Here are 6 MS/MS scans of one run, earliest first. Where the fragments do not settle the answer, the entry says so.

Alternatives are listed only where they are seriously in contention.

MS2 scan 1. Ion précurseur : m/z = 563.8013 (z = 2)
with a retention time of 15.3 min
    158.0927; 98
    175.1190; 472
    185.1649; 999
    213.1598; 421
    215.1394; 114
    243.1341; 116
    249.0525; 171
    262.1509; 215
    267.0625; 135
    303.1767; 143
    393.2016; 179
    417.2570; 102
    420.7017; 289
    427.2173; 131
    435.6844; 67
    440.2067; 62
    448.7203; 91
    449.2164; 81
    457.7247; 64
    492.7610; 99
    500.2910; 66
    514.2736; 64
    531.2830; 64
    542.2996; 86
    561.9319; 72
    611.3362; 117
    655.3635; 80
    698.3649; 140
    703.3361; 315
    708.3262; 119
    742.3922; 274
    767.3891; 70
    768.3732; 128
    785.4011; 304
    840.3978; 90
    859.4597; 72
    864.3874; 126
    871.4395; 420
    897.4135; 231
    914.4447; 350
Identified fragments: 175.1190 y1 +R | 417.2570 y3 +AK[+43.0058] | 611.3362 y5 +GH | 698.3649 y6 +S | 785.4011 y7 +S | 393.2016 y7^2+ | 914.4447 y8 +E | 457.7247 y8^2+ | 213.1598 b2 +VL | 158.0927 y1-NH3 | 767.3891 y7-H2O | 768.3732 y7-NH3 | 897.4135 y8-NH3 | 448.7203 y8-H2O^2+ | 449.2164 y8-NH3^2+ | 185.1649 a2 | 215.1394 LE-CO internal | 243.1341 LE internal
Best match: VLESSGHAK[+43.0058]R (probable)
Molecular formula: C46H79N17O16 | Precursor error: -0.9 ppm | Bond coverage: 6 of 9 | Measured neutral mass: 1125.588 Da

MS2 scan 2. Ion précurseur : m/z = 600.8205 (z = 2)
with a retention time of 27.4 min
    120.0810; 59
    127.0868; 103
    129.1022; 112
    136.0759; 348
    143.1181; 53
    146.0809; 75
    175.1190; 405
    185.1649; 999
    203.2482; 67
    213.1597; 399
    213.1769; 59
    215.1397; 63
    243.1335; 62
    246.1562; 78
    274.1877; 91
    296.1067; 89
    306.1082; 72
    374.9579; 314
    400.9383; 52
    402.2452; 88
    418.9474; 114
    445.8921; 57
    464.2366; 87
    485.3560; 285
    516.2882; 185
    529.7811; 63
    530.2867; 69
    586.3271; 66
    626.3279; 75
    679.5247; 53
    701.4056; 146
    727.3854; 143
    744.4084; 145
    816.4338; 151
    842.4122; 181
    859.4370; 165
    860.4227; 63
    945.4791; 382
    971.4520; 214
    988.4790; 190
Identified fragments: 175.1190 y1 +R | 274.1877 y2 +V | 402.2452 y3 +Q | 516.2882 y4 +N | 744.4084 y6 +GK[+43.0058] | 859.4370 y7 +D | 988.4790 y8 +E | 213.1597 b2 +VL | 727.3854 y6-NH3 | 842.4122 y7-NH3 | 971.4520 y8-NH3 | 185.1649 a2 | 215.1397 LE-CO internal | 243.1335 LE internal
Best match: VLEDGK[+43.0058]NQVR (probable)
Molecular formula: C49H85N17O18 | Precursor error: +0.5 ppm | Bond coverage: 7 of 9 | Measured neutral mass: 1199.626 Da

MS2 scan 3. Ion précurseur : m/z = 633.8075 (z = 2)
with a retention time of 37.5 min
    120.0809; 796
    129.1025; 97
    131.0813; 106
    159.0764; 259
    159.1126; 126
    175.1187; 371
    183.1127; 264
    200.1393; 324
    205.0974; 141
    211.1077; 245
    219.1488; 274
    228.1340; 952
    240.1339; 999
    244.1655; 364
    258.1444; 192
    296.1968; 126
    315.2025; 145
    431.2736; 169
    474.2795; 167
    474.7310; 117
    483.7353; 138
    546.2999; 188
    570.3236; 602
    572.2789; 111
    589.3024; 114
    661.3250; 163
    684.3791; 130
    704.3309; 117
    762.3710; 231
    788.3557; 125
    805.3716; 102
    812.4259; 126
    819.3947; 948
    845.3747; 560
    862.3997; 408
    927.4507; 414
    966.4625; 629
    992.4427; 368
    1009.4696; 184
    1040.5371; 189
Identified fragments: 175.1187 y1 +R | 474.2795 y3 +QK[+43.0058] | 589.3024 y4 +D | 704.3309 y5 +D | 805.3716 y6 +T | 862.3997 y7 +G | 1009.4696 y8 +F | 159.0764 b2 +AS | 258.1444 b3 +V | 572.2789 y4-NH3 | 788.3557 y6-NH3 | 845.3747 y7-NH3 | 992.4427 y8-NH3 | 240.1339 b3-H2O | 131.0813 a2 | 205.0974 FG internal | 120.0809 imm(F)
Best match: ASVFGTDDQK[+43.0058]R (probable)
Molecular formula: C52H83N17O20 | Precursor error: +0.3 ppm | Bond coverage: 8 of 10 | Measured neutral mass: 1265.600 Da

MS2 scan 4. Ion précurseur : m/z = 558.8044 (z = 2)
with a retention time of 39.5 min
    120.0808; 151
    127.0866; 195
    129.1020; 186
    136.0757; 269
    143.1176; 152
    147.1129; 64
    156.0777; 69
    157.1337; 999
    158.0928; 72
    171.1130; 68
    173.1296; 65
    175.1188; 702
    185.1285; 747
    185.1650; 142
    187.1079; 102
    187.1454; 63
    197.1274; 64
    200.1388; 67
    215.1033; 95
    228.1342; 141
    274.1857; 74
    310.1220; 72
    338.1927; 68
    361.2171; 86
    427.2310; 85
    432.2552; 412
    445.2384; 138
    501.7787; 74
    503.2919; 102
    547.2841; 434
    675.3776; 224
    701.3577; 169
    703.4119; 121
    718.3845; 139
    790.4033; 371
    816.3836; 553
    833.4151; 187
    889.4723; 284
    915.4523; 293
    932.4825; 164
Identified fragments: no ion series assigned
Best match: unknown
Measured neutral mass: 1115.594 Da

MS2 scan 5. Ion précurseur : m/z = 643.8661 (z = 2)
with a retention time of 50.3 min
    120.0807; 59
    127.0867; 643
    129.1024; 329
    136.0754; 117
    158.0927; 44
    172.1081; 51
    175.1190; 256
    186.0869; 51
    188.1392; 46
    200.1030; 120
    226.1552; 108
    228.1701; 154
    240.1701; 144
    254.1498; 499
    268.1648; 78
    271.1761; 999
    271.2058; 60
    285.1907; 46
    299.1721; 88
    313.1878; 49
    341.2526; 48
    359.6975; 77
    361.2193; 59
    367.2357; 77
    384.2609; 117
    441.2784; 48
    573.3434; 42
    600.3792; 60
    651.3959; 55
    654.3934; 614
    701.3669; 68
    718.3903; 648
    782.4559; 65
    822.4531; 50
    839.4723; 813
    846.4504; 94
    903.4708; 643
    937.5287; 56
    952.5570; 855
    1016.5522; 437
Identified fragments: 175.1190 y1 +R | 361.2193 y3 +SV | 718.3903 y6 +PLM[+15.9949] | 359.6975 y6^2+ | 846.4504 y7 +Q | 903.4708 y8 +G | 1016.5522 y9 +I | 271.1761 b2 +VK[+43.0058] | 384.2609 b3 +I | 441.2784 b4 +G | 158.0927 y1-NH3 | 654.3934 y6-CH4SO | 701.3669 y6-NH3 | 782.4559 y7-CH4SO | 839.4723 y8-CH4SO | 952.5570 y9-CH4SO | 254.1498 b2-NH3 | 367.2357 b3-NH3 | 186.0869 GQ internal | 285.1907 K[+43.0058]I internal | 299.1721 IGQ internal
Best match: VK[+43.0058]IGQPLM[+15.9949]SVR (likely); [+43.0058]-VKIGQPLM[+15.9949]SVR (unlikely)
The doubt is over which residue is modified.
Measured neutral mass: 1285.718 Da

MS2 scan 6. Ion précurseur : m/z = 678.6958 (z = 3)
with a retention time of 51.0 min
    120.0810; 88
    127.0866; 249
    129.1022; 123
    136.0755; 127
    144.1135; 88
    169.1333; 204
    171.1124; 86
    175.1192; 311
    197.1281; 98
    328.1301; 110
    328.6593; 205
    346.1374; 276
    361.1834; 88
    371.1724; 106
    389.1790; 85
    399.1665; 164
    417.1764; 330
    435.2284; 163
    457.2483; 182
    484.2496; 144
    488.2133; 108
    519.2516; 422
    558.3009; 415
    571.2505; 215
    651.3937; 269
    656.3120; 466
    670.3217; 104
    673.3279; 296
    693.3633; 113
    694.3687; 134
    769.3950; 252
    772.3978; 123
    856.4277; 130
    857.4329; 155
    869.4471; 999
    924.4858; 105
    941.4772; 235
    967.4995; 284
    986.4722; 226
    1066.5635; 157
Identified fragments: 175.1192 y1 +R | 457.2483 y5 | 558.3009 y6 +T | 673.3279 y7 +D | 772.3978 y8 +V | 869.4471 y9 +P | 435.2284 y9^2+ | 967.4995 b8 | 484.2496 b8^2+ | 1066.5635 b9 +V | 328.6593 y7-NH3^2+ | 169.1333 VP-CO internal | 197.1281 VP internal
Best match: GK[+43.0058]RPNEIEVVPVDTPAGGR (unlikely)
Measured neutral mass: 2033.066 Da

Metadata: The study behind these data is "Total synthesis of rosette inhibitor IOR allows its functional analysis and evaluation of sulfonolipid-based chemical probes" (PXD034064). Cleaved with trypsin.